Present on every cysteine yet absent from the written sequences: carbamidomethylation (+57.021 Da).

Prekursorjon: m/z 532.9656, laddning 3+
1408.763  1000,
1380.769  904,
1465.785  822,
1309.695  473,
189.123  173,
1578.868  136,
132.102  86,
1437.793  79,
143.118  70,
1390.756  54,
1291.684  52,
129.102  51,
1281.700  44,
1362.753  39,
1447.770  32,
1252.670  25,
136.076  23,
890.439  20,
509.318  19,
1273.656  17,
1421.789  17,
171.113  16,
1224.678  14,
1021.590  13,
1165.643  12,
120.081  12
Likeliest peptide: APRAIPTTGRGSSGVGL (90%)
PTMs: none
Elemental formula: C67H117N23O22
Calculated mass: 1595.8744 Da
Precursor error: +0.4 ppm
Share of listed intensity explained: 91%
Bond coverage: 7 of 16
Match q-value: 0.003
Protein match: DNA replication licensing factor MCM3 (MCM3, P25205)
Taxon: Homo sapiens
Precursor neutral mass: 1595.875 Da
Interpreted peaks:
1408.763  1000 (b15),
1380.769  904 (a15),
1465.785  822 (b16),
1309.695  473 (b14),
189.123  173 (y2),
1578.868  136 (unknown),
132.102  86 (y1),
1437.793  79 (a16),
143.118  70 (unknown),
1390.756  54 (b15-H2O),
1291.684  52 (b14-H2O),
129.102  51 (unknown),
1281.700  44 (a14),
1362.753  39 (unknown),
1447.770  32 (b16-H2O),
1252.670  25 (b13),
136.076  23 (unknown),
890.439  20 (unknown),
509.318  19 (b5),
1273.656  17 (unknown),
1421.789  17 (unknown),
171.113  16 (y2-H2O),
1224.678  14 (a13),
1021.590  13 (b10),
1165.643  12 (b12),
120.081  12 (unknown)

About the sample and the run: The biological source of the sample is Homo sapiens. Experimental condition: strain: Jurkat; material: cells; health: T-cell acute lymphoblastic leukemia; treatment: lysis with sodium deoxycholate; dose: 0.25% (w/v); extract: HLA class I immunoprecipitation (W6/32); fraction: pooled odd fractions. Was there a digestion step? No, the peptides were measured without protease treatment. Acquired on Orbitrap Fusion Lumos.